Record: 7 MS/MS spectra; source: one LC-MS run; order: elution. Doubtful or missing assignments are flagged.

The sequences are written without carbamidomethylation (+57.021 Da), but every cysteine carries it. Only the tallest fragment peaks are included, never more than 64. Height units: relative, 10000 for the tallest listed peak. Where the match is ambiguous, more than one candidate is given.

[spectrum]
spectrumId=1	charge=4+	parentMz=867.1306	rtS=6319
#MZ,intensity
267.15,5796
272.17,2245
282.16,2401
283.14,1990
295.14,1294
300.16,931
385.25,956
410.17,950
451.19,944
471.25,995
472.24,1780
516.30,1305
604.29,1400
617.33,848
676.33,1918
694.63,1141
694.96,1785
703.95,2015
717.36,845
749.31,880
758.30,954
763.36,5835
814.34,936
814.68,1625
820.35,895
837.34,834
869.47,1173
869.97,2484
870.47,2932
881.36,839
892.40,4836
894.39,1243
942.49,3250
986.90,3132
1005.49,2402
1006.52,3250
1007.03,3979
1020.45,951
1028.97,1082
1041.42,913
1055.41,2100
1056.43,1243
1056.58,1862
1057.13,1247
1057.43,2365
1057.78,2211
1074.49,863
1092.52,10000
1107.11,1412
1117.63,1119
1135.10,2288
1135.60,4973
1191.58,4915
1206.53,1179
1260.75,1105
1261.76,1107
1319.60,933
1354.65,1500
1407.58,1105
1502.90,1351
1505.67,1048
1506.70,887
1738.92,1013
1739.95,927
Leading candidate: FFDNYCHFYIHESPDHYVSLESCMLPR at M+2, confident
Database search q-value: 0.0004
Peak assignments: 272.17 is y2 +PR, 385.25 is y3 +L, 516.30 is y4 +M, 676.33 is y5 +C, 763.36 is y6 +S, 892.40 is y7 +E, 1005.49 is y8 +L, 1092.52 is y9 +S, 1191.58 is y10 +V, 1354.65 is y11 +Y, 1028.97 is y17++, 1057.13 is y25+++, 295.14 is b2 +FF, 410.17 is b3 +D, 1407.58 is b10, 837.34 is b12++ +HE, 986.90 is b15++ +SPD, 703.95 is b16+++ +H, 758.30 is b17+++ +Y, 820.35 is b19+++ +VS, 1074.49 is y9-H2O, 1020.45 is y17-NH3++, 267.15 is a2, 451.19 is int HESP

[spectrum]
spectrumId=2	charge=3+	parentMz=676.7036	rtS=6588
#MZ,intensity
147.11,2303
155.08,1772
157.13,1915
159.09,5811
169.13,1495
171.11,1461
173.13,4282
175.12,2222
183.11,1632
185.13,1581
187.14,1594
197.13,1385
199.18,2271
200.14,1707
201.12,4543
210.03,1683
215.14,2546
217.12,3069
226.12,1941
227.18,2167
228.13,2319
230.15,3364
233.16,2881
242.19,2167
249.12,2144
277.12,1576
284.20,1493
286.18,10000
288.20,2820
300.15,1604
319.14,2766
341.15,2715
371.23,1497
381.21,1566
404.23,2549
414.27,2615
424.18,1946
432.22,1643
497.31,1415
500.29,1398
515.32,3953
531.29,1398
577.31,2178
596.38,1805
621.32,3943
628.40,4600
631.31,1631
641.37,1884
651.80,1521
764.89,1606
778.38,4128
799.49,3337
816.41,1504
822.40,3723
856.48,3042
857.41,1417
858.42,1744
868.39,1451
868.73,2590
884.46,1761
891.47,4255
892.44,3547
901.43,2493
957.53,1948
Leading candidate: QVIGVVPQDTVLFNNDIR at M+1, fairly confident
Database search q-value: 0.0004
Peak assignments: 175.12 is y1 +R, 288.20 is y2 +I, 631.31 is y5 +NND, 778.38 is y6 +F, 891.47 is y7 +L, 228.13 is b2 +QV, 497.31 is b5 +IGV, 596.38 is b6 +V, 381.21 is b4-NH3, 200.14 is a2

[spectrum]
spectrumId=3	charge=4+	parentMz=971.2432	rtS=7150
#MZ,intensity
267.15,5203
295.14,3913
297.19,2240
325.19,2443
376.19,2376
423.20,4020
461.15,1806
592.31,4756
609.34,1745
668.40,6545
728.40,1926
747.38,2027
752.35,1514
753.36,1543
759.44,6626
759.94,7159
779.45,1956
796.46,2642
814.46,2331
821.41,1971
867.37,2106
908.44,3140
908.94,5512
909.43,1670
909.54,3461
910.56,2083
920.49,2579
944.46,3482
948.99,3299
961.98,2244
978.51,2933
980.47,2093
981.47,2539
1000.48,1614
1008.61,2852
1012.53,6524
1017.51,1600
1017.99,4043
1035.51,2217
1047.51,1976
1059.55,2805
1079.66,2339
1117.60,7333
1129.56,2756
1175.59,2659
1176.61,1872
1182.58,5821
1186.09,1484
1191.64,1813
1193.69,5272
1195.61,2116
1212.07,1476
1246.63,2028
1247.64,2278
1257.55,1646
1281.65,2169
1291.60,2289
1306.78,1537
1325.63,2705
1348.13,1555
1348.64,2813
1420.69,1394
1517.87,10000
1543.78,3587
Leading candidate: IVTSAEGTDGPDNIEFPLPSPAKPLSPGNPSWANYIK at M+2, tentative
Peak assignments: 978.51 is y8, 1246.63 is y11 +PGN, 1543.78 is y14 +PLS, 920.49 is y17++ +PAK, 1012.53 is y19++ +PS, 1117.60 is y21++ +PL, 1257.55 is b13, 1247.64 is y11 iso1

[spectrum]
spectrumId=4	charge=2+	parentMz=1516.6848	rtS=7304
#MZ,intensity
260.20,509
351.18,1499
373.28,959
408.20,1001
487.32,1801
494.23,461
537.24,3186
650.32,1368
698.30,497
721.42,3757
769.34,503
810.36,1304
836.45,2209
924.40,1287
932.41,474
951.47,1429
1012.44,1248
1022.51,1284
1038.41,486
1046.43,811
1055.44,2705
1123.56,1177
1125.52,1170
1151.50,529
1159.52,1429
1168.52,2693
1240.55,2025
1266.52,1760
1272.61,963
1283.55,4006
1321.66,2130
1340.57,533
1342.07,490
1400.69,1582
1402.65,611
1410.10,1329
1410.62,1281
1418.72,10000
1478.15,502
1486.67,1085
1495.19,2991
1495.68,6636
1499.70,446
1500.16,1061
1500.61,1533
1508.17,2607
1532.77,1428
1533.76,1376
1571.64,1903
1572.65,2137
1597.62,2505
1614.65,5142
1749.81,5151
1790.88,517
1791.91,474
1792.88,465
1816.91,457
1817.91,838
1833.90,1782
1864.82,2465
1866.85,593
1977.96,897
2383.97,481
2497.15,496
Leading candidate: (carb)-GLHGELCNMIDGCNPPTTADDAYNLIK, fairly confident
Error: +2.5 ppm
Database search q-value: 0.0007
Peak assignments: 260.20 is y2 +IK, 373.28 is y3 +L, 487.32 is y4 +N, 721.42 is y6 +AY, 836.45 is y7 +D, 951.47 is y8 +D, 1022.51 is y9 +A, 1123.56 is y10 +T, 1321.66 is y12 +PT, 1418.72 is y13 +P, 1532.77 is y14 +N, 1749.81 is y16 +GC, 1864.82 is y17 +D, 351.18 is b3 +(carb)-GLH, 408.20 is b4 +G, 537.24 is b5 +E, 650.32 is b6 +L, 810.36 is b7 +C, 924.40 is b8 +N, 1055.44 is b9 +M, 1168.52 is b10 +I, 1283.55 is b11 +D, 1340.57 is b12 +G, 1500.61 is b13 +C, 1614.65 is b14 +N, 1400.69 is y13-H2O, 1038.41 is b9-NH3, 1151.50 is b10-NH3, 1266.52 is b11-NH3, 1597.62 is b14-NH3, 1508.17 is p-NH3++

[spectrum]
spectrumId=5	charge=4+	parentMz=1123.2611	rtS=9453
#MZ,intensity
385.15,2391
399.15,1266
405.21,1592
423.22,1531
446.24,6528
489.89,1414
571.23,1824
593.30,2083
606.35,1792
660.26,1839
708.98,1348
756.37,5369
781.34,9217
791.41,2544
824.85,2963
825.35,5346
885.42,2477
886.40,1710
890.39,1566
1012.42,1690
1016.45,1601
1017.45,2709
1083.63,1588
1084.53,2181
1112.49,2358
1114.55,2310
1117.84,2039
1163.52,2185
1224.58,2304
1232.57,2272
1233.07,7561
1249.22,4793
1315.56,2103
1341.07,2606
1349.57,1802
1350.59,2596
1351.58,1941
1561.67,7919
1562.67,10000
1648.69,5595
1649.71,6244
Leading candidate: VYFSAGPADEDN(deam)DYIVDHTIIQYLVSPDGEFMEYFGQNK at M+2, leaning; VYFSAGPADEDNDYIVDHTIIQYLVSPDGEFMEYFGQNK at M+3, doubtful
Peak assignments under the best match: 446.24 is y4, 593.30 is y5 +F, 756.37 is y6 +Y, 885.42 is y7 +E, 1016.45 is y8 +M, 1163.52 is y9 +F, 1349.57 is y11 +GE, 1561.67 is y13 +PD, 781.34 is y13++, 1648.69 is y14 +S, 824.85 is y14++, 1232.57 is y31+++, 1112.49 is b20++, 1233.07 is b22++ +IQ, 890.39 is b9-H2O, 405.21 is int IQY, 825.35 is y14++ iso1, 1017.45 is y8 iso1, 1562.67 is y13 iso1

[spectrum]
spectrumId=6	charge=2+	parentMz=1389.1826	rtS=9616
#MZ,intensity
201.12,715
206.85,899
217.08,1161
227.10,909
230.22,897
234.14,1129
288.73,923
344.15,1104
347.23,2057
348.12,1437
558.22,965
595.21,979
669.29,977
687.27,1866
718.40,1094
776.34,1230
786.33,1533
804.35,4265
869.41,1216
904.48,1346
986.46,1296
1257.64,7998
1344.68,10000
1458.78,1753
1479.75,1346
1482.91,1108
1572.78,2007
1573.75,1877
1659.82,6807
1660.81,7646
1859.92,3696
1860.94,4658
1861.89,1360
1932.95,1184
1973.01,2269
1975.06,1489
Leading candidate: SEMLDEVLSLSDISPQQWEEIISK at M+1, confident
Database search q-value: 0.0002
Peak assignments: 234.14 is y2 +SK, 347.23 is y3 +I, 718.40 is y6 +EEI, 904.48 is y7 +W, 1257.64 is y10 +PQQ, 1344.68 is y11 +S, 1572.78 is y13 +DI, 1659.82 is y14 +S, 1859.92 is y16 +SL, 1973.01 is y17 +L, 217.08 is b2 +SE, 348.12 is b3 +M, 804.35 is b7, 558.22 is b5-H2O, 687.27 is b6-H2O, 786.33 is b7-H2O, 986.46 is b9-H2O, 669.29 is int PQQWE, 1660.81 is y14 iso1, 1860.94 is y16 iso1

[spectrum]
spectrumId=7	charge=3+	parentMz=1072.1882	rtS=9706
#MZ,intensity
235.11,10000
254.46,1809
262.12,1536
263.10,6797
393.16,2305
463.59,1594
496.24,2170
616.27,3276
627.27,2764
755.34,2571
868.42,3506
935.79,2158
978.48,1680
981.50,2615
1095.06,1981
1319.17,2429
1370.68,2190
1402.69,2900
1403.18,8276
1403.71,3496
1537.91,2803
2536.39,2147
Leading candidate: DFFPAFQGDPHKLEDVQNFILQMFDSK at M+1, fairly confident
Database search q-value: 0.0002
Peak assignments: 496.24 is y4, 627.27 is y5 +M, 755.34 is y6 +Q, 868.42 is y7 +L, 981.50 is y8 +I, 1370.68 is y11 +QNF, 1095.06 is y18++, 1402.69 is y24++, 263.10 is b2 +DF, 235.11 is a2, 262.12 is int NF, 616.27 is int PAFQGD, 1403.18 is y24++ iso1

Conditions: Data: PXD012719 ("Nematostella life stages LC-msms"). Species sampled: Nematostella vectensis. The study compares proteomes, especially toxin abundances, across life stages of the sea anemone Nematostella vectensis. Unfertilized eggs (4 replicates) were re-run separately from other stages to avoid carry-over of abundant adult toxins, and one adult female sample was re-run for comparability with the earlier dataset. The digest was prepared with trypsin. Recorded with HCD fragmentation (instrument: Q Exactive).